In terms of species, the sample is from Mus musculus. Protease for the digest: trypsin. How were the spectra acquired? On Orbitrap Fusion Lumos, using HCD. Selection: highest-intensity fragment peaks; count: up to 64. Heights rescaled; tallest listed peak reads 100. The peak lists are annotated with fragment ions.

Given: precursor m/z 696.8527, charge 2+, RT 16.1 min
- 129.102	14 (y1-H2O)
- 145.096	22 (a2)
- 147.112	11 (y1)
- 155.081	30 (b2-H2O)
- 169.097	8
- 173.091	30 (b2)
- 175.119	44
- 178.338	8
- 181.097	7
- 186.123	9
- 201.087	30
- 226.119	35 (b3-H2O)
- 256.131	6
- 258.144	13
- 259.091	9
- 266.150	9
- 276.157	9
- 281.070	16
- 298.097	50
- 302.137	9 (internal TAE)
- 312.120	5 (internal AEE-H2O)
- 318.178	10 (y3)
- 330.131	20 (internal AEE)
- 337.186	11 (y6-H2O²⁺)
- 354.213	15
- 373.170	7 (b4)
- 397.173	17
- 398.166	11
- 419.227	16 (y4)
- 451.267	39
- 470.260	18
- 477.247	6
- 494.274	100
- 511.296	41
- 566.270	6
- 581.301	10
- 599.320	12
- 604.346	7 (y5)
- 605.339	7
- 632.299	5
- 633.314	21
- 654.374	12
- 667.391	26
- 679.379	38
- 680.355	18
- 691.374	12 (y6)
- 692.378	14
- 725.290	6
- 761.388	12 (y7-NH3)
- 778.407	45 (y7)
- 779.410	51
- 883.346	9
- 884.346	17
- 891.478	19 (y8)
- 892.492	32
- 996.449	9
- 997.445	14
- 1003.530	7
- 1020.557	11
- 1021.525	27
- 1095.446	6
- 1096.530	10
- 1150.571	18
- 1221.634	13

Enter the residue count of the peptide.
Its length is 13 residues.

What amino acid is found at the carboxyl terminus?
Lysine, K.

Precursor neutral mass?
The m/z less the proton mass (1.00728), all multiplied by 2, is 1391.691 Da.

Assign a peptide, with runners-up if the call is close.
ATAEEISSK[+57.0215]TGNK, probability 90%

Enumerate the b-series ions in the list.
b2 and b4.